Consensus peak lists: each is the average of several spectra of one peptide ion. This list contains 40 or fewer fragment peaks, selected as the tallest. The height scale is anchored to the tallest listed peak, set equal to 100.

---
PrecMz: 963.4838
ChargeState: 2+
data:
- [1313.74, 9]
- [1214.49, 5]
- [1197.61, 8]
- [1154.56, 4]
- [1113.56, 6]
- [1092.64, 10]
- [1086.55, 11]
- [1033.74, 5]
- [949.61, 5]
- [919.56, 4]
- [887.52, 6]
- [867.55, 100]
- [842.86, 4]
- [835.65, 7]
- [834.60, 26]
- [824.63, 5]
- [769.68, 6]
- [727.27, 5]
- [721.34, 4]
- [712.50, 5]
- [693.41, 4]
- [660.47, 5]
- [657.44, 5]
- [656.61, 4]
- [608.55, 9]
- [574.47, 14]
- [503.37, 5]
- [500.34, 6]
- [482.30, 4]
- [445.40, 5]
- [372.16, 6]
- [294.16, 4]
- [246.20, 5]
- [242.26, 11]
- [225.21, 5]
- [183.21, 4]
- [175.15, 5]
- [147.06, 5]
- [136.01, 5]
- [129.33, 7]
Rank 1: LQEEIVQHDPEYAQVK
Est. probability: 99%
Modified residues: none
Formula: C85H132N22O29
Theoretical neutral mass: 1924.9531 Da
Cleavages seen: 9 of 15
Order not shown by the fragments: L1-Q2, H8-D9, P10-E11, A13-Q14, V15-K16
Peak annotations:
129.33 y1-H2O
225.21 b2-NH3
242.26 b2
246.20 y2
445.40 y4
482.30 b4-H2O
500.34 b4
608.55 y5
657.44 y11++
712.50 b6
834.60 y7
835.65 y7 M+1
1086.55 y9
1092.64 b9
1197.61 y10-NH3
1313.74 y11

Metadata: The specimen is from Zea mays. Fragmentation was done with HCD. Fragments were measured at unit resolution, so match them within 0.5 m/z.